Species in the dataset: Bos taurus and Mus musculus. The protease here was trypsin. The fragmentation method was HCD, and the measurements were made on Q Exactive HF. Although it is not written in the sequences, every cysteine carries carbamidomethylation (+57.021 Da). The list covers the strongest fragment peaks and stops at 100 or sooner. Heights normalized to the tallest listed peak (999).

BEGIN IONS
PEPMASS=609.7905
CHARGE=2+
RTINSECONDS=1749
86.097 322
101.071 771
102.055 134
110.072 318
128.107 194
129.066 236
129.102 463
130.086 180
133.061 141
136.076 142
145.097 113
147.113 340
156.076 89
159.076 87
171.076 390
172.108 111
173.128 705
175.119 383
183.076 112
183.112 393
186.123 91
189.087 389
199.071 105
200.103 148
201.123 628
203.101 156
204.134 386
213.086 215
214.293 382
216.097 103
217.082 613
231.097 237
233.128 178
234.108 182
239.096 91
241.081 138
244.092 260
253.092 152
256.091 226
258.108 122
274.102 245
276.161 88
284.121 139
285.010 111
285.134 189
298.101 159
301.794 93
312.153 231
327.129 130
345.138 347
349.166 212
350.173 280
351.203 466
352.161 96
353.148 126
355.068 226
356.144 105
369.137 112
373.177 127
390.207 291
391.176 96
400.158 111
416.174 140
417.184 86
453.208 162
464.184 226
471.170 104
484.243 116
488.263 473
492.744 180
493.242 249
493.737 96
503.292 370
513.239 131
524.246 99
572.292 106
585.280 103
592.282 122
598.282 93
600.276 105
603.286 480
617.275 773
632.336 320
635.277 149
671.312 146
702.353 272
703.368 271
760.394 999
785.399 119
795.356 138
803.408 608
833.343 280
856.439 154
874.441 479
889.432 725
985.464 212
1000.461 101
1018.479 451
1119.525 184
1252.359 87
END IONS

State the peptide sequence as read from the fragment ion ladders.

The precursor sits at m/z 609.7905 with charge 2+, so the neutral mass is 1217.566 Da.

Beginning at water plus a proton (19.018), read the y ions from the C-terminus:
y1 147.113: +128.095 = K
y2 204.134: +57.021 = G
y3 351.203: +147.069 = F
y4 488.263: +137.060 = H
y5 603.286: +115.023 = D
y6 702.353: +99.067 = V
y7 803.408: +101.055 = T
y8 874.441: +71.033 = A
Between the last y ion and the whole peptide (MH+): 344.13 = an unresolved gap

b ladder, read from the N-terminal end, beginning with a proton (1.007):
b2 217.082: +216.075 = a gap that could be D + T, or E + S
b3 345.138: +128.056 = Q
b4 416.174: +71.036 = A

These singly charged ions give only part of the sequence: (216.075 Da)QATVDHFGK.

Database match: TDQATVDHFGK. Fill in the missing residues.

The gap of 216.075 is TD, calculated 216.075.
Calculated mass 1217.568 Da; observed 1217.566 Da.

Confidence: 99%
Fragment ions: 101.071 -> Imm-Q; 110.072 -> Imm-H; 129.102 -> y1-H2O; 130.086 -> y1-NH3; 147.113 -> y1; 186.123 -> y2-H2O; 189.087 -> a2; 199.071 -> b2-H2O; 204.134 -> y2; 217.082 -> b2; 327.129 -> b3-H2O; 345.138 -> b3; 351.203 -> y3; 352.161 -> int(VDH); 400.158 -> int(DHF); 416.174 -> b4; 453.208 -> int(TVDH); 488.263 -> y4; 492.744 -> y9-H2O 2+; 493.242 -> y9-NH3 2+; 585.280 -> y5-H2O; 598.282 -> b6-H2O; 603.286 -> y5; 702.353 -> y6; 785.399 -> y7-H2O; 803.408 -> y7; 856.439 -> y8-H2O; 874.441 -> y8; 985.464 -> y9-NH3